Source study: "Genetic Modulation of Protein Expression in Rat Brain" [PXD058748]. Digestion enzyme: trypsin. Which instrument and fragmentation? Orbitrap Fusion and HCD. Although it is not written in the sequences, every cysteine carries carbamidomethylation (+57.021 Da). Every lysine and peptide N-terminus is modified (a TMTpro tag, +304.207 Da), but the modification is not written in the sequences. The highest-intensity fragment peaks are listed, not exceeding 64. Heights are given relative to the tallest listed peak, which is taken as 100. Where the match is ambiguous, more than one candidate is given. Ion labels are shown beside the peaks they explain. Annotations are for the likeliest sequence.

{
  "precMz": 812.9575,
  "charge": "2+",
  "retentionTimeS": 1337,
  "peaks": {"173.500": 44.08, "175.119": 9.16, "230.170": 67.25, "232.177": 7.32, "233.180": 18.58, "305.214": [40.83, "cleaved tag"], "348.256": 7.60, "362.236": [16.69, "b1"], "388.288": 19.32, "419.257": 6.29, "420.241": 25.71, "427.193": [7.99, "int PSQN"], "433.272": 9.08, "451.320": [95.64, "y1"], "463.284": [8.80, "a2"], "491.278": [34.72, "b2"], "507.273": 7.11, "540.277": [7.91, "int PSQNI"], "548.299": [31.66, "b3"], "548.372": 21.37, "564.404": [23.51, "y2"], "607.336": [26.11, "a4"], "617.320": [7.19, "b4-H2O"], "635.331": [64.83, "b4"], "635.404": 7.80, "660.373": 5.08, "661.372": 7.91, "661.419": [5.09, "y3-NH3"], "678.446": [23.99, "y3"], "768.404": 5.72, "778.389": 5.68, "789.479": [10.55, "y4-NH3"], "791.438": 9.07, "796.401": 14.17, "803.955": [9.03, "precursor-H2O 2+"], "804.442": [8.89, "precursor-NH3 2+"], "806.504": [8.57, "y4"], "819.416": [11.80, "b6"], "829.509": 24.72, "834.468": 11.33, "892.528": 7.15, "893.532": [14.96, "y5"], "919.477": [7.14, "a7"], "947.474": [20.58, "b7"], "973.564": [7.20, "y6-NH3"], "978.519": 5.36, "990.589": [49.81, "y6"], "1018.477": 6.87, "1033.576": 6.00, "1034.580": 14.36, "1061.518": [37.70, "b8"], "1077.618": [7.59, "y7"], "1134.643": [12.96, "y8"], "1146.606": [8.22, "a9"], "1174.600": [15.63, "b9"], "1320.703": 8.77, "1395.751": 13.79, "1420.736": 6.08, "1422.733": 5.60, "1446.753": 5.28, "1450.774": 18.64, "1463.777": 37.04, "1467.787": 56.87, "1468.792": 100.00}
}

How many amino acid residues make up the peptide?
Peptide length = 10 residues.

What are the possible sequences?
GEGSPSQNIK (high, 99%)

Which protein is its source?
Ribosome-binding protein 1 (Rrbp1, F1M853), residues 512 to 521.